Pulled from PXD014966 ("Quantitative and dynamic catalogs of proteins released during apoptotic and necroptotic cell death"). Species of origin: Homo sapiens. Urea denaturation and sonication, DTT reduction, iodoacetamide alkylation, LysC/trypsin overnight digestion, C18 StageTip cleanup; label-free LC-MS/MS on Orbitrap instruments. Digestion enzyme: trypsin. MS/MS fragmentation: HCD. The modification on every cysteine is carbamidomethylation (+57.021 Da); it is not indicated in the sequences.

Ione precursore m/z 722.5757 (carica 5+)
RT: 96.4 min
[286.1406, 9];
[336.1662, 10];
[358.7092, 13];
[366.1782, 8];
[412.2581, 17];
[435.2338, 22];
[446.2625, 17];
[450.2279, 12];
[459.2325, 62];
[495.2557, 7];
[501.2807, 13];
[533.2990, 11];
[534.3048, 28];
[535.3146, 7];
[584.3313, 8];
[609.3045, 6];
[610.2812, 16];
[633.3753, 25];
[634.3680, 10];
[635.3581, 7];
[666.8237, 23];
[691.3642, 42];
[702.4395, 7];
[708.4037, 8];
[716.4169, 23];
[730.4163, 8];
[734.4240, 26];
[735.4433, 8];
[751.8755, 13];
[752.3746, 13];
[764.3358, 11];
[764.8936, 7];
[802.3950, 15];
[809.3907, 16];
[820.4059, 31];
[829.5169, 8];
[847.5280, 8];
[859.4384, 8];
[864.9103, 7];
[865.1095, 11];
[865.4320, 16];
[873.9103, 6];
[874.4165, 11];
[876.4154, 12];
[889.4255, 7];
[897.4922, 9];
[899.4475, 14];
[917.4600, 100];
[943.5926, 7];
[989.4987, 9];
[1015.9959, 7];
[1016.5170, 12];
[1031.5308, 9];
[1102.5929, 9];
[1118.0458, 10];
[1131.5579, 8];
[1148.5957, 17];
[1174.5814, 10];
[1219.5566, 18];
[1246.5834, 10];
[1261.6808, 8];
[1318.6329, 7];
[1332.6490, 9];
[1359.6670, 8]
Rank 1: PTHVVVTLEDGIIGCIHASHILDDVPEGTSPTTK
Estimated confidence: 90%
Also possible: n/a
Chemical formula: C157H254N42O53S | Matched intensity: 59% | Bonds covered: 17 of 33 | From protein: Protein RRP5 homolog (PDCD11, Q14690) | Position in protein: 1048-1081 | Species: Homo sapiens | Precursor neutral mass: 3607.842 Da | Residues the ladder does not order: P1-H3, L8-G11, G14-I21, G28-T29, P31-K34
Fragment matches: 446.26 is y4; 533.30 is y5; 691.36 is y7; 820.41 is y8; 917.46 is y9; 459.23 is y9(2+); 1016.52 is y10; 1131.56 is y11; 1246.58 is y12; 1359.67 is y13; 1118.05 is y21(2+); 1174.58 is y22(2+); 336.17 is b3; 435.23 is b4; 534.30 is b5; 633.38 is b6; 734.42 is b7; 1148.60 is b11; 1261.68 is b12; 865.11 is b24(3+); 802.40 is y8-H2O; 899.45 is y9-H2O; 450.23 is y9-H2O(2+); 716.42 is b7-H2O; 358.71 is b7-H2O(2+); 286.14 is int(DGI)